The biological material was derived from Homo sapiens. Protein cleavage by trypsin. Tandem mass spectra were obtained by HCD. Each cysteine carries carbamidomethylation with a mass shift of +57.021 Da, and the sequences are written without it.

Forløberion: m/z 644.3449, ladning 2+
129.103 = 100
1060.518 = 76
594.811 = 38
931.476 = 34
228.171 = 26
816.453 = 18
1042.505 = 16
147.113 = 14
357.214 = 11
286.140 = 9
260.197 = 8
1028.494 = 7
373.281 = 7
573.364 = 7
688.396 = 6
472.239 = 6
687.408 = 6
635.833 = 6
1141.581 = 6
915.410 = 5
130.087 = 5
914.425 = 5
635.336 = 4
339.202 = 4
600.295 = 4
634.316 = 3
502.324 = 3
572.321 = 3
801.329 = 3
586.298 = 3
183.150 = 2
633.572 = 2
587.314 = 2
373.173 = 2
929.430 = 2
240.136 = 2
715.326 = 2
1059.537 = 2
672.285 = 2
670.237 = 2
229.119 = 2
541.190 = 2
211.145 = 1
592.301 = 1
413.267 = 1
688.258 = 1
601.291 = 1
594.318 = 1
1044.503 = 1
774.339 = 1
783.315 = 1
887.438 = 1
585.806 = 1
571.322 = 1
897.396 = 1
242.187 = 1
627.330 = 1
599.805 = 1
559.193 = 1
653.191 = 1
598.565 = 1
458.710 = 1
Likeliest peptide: VKEN[Deamidated]ENAELLK
Probability: 0.99
Elemental formula: C55H94N14O21; Calculated monoisotopic mass: 1286.6718 Da; Mass error: +2.7 ppm; Explained intensity: 86%; Bond coverage: 10 of 10; Protein match: Coiled-coil domain-containing protein 92 (CCDC92, Q53HC0); Position in protein: 97-107; Species: Homo sapiens; Neutral mass: 1286.675 Da; Order taken from the database: none
Fragment ions: y1-H2O = 129.103, y1-NH3 = 130.087, y1 = 147.113, b2-NH3 = 211.145, b2 = 228.171, y2-H2O = 242.187, y2 = 260.197, b3-H2O = 339.202, b3 = 357.214, int. KEN[Deamidated] = 373.173, y3 = 373.281, b4 = 472.239, y4 = 502.324, y5 = 573.364, y10-H2O^2+ = 585.806, y10-NH3^2+ = 586.298, y10^2+ = 594.811, b5 = 601.291, p-H2O^2+ = 635.336, p-NH3^2+ = 635.833, y6 = 687.408, b6 = 715.326, y7 = 816.453, b8-H2O = 897.396, b8 = 915.410, y8 = 931.476, b9 = 1028.494, y9-H2O = 1042.505, y9 = 1060.518, b10 = 1141.581